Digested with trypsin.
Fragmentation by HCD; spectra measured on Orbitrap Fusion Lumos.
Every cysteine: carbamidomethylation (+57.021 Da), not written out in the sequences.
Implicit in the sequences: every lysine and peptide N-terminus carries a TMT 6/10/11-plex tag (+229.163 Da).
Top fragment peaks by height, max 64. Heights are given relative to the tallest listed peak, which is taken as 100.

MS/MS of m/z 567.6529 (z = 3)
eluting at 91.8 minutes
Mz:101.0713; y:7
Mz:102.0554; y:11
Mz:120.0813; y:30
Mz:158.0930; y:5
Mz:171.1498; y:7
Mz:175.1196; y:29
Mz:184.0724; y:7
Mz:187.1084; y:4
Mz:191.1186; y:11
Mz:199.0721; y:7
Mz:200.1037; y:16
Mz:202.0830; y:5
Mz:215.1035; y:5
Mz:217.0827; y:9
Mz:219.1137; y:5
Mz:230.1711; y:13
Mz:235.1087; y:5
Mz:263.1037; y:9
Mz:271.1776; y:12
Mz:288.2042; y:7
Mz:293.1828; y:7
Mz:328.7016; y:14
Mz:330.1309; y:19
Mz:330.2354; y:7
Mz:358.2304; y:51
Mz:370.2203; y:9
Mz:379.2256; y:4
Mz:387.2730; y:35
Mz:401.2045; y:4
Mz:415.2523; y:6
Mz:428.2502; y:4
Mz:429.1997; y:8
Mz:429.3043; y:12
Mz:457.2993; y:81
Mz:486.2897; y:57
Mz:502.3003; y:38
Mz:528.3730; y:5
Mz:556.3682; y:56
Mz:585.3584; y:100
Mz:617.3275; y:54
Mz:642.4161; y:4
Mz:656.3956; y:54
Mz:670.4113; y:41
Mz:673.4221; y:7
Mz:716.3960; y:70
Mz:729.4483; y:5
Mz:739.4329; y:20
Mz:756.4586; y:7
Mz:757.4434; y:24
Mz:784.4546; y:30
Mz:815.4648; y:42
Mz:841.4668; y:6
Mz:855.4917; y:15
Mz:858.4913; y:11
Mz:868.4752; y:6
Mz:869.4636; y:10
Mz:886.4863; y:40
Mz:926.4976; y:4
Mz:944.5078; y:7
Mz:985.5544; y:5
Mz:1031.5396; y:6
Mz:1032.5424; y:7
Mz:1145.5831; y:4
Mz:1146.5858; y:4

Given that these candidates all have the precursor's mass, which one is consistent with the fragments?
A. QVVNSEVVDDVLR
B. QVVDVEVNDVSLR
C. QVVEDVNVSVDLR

A - QVVNSEVVDDVLR.

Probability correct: 99%
Peak assignments: 457.2993 is b2, 716.3960 is y6, 556.3682 is b3, 617.3275 is y5, 358.2304 is b1, 815.4648 is y7, 670.4113 is b4, 886.4863 is b6, 502.3003 is y4, 387.2730 is y3, 175.1196 is y1, 757.4434 is b5, 739.4329 is b5-H2O, 330.1309 is internal-VDD, 230.1711 is whole tag, 271.1776 is y2-NH3, 429.3043 is a2, 102.0554 is imm E, 858.4913 is a6, 869.4636 is b6-NH3, 217.0827 is internal-SE, 429.1997 is internal-VVDD, 184.0724 is internal-NS-H2O, 199.0721 is internal-SE-H2O, 944.5078 is y8, 1032.5424 is y9 isotope, 288.2042 is y2, 330.2354 is a1, 101.0713 is imm Q, 1031.5396 is y9, 868.4752 is b6-H2O, 985.5544 is b7, 729.4483 is a5, 528.3730 is a3, 202.0830 is internal-NS, 158.0930 is y1-NH3, 215.1035 is internal-VD, 926.4976 is y8-H2O, 187.1084 is internal-VD-CO, 1146.5858 is y10 isotope, 642.4161 is a4, 1145.5831 is y10